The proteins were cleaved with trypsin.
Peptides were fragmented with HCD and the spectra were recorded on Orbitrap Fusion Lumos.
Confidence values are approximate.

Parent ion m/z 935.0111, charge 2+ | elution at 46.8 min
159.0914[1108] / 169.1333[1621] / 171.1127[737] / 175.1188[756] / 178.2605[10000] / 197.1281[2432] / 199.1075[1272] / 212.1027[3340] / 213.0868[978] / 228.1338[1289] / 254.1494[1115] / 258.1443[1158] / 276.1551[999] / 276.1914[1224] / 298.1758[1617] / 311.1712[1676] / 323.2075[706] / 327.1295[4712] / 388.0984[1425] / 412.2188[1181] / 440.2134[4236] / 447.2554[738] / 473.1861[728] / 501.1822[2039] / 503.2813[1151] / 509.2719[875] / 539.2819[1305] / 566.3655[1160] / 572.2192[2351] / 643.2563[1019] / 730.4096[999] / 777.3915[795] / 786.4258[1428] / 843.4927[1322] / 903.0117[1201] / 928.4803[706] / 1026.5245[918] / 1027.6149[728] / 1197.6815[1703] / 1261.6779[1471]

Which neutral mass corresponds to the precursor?
The neutral mass is 1868.008 Da, from (m/z − 1.00728) × 2.

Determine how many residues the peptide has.
Number of residues: 17.

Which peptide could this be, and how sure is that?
{"VPTPNVSM[+15.9949]AILNLNLEK": "very high, 99%"}

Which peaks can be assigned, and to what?
y2 276.1551 | y4 503.2813 | y6 730.4096 | y7 843.4927 | y9 1027.6149 | y11 1261.6779 | y14++ 786.4258 | b2 197.1281 | b3 298.1758 | b5 509.2719 | b10 1026.5245 | y2-H2O 258.1443 | y11-CH4SO 1197.6815 | a2 169.1333 | precursor-CH4SO++ 903.0117 | int PNV 311.1712 | int TPNV 412.2188

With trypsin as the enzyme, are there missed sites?
Missed cleavages: none.